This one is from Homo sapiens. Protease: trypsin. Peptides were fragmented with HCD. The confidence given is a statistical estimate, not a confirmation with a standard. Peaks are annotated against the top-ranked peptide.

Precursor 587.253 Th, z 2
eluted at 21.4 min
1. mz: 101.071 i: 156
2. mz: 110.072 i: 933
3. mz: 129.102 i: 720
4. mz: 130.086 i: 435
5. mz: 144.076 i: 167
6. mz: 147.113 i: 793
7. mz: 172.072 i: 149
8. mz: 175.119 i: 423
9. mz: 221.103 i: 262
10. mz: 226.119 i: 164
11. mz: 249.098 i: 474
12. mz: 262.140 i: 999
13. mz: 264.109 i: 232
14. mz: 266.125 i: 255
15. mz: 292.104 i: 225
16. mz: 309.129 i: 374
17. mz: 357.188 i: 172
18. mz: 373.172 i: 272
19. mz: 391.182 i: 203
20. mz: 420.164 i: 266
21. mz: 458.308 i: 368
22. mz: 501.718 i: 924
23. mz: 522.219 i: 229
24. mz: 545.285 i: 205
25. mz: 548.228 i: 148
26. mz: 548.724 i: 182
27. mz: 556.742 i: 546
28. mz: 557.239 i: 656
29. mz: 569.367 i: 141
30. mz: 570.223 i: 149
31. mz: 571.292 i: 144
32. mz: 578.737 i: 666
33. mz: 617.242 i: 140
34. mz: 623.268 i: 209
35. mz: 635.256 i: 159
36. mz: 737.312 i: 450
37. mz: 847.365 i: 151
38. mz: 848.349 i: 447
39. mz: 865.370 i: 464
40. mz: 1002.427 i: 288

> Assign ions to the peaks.
immonium Q (101.071), immonium H (110.072), y1-H2O (129.102), y1-NH3 (130.086), a1 (144.076), y1 (147.113), b1 (172.072), y2 (262.140), internal HQ (266.125), b2-NH3 (292.104), b2 (309.129), y3-H2O (373.172), y3 (391.182), b3-NH3 (420.164), y8^2+ (501.718), y4 (522.219), p-NH3^2+ (578.737), y5 (623.268), b5-NH3 (635.256), y6 (737.312), y7-H2O (847.365), y7-NH3 (848.349), y7 (865.370), y8 (1002.427)

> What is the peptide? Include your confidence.
[Carbamyl]-QHQNTMEDK
Posterior probability: 99%
Next best: none

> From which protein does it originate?
DNA-dependent protein kinase catalytic subunit (PRKDC, P78527), residues 2351 to 2359.

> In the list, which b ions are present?
b1 and b2.

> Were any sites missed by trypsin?
Zero missed sites.